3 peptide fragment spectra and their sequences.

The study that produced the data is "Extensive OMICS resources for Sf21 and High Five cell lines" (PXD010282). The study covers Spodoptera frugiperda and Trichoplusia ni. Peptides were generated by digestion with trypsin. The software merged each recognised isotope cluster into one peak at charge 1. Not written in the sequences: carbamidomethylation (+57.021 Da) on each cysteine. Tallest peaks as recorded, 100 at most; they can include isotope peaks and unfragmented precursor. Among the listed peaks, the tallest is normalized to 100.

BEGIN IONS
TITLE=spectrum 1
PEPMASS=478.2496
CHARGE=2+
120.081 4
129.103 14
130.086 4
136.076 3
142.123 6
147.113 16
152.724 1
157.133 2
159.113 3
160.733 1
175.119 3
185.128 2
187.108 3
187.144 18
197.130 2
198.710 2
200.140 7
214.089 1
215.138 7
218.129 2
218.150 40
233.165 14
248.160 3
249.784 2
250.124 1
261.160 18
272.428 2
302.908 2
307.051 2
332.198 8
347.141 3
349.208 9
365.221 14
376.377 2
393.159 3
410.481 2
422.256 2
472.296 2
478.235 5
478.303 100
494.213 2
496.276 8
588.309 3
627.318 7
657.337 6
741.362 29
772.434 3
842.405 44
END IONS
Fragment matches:
842.405  y7
741.362  y6
187.144  a2
147.113  y1
129.103  y1-H2O
349.208  y3
496.276  y4
627.318  y5
215.138  b2
120.081  imm(F)
130.086  y1-NH3
248.160  y2
393.159  internal NMF
347.141  internal TNM
197.130  b2-H2O
Top candidate: ITNMFTTK (99%)
Elemental formula: C42H70N10O13S; Theoretical neutral mass: 954.4845 Da; Precursor error: +0.2 ppm; Bonds covered: 7 of 7

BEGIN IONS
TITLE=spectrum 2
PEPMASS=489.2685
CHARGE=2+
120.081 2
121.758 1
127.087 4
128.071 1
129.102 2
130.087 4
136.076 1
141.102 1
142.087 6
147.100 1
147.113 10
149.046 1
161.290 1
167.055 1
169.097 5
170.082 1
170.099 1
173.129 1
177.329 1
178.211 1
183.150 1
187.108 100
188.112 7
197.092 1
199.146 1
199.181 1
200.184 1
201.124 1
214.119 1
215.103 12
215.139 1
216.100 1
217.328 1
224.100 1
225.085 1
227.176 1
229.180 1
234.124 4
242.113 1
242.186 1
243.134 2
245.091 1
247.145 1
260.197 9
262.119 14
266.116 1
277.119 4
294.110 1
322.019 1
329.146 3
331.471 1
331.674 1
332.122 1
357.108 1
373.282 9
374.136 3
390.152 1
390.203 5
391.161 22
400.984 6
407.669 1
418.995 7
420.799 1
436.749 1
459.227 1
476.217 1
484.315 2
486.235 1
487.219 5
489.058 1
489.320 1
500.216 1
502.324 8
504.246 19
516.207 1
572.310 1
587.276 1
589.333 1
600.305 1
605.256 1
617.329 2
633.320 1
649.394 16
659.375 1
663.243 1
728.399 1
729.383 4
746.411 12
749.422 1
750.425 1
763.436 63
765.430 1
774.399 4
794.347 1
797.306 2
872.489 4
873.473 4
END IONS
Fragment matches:
187.108  a2
763.436  y6
391.161  internal NFE
504.246  internal NFEL
649.394  y5
262.119  internal NF
746.411  y6-NH3
215.103  b2
147.113  y1
260.197  y2
373.282  y3
502.324  y4
188.112  a2+i
390.203  internal FEL
277.119  internal FE
234.124  internal NF-CO
130.087  y1-NH3
329.146  b3
129.102  y1-H2O
484.315  y4-H2O
243.134  internal EL
120.081  imm(F)
199.181  internal LI-CO
242.186  y2-H2O
214.119  internal VN
197.092  b2-H2O
227.176  internal LI
215.139  internal EL-CO
605.256  b5
476.217  b4
200.184  internal LI-CO+i
Top candidate: DVNFELIK (99%)
Elemental formula: C45H72N10O14; Theoretical neutral mass: 976.5229 Da; Precursor error: -0.5 ppm; Bonds covered: 6 of 7

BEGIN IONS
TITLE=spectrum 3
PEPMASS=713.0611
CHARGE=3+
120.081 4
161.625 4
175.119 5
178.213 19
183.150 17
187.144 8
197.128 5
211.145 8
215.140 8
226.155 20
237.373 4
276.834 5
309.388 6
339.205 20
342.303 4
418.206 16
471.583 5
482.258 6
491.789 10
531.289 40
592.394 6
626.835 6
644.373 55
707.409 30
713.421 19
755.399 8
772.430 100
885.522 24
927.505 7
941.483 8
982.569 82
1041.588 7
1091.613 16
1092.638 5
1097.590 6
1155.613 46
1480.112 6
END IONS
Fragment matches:
772.430  y6
982.569  y8
644.373  y5
1155.613  b11
531.289  y4
707.409  b7-CH4SO
885.522  y7
339.205  internal PLQ
226.155  internal PK
183.150  internal PL-CO
418.206  y3
1091.613  b11-CH4SO
491.789  y8²⁺
215.140  b2
755.399  y6-NH3
211.145  internal PL
187.144  a2
927.505  b9
626.835  b12²⁺
1097.590  y9
482.258  b5-CH4SO
197.128  b2-H2O
175.119  y1
Top candidate: ITSM[+15.9949]PKPVGIDPLQILNER (99%)
Elemental formula: C94H161N25O29S; Theoretical neutral mass: 2136.1613 Da; Precursor error: +0.1 ppm; Bonds covered: 10 of 18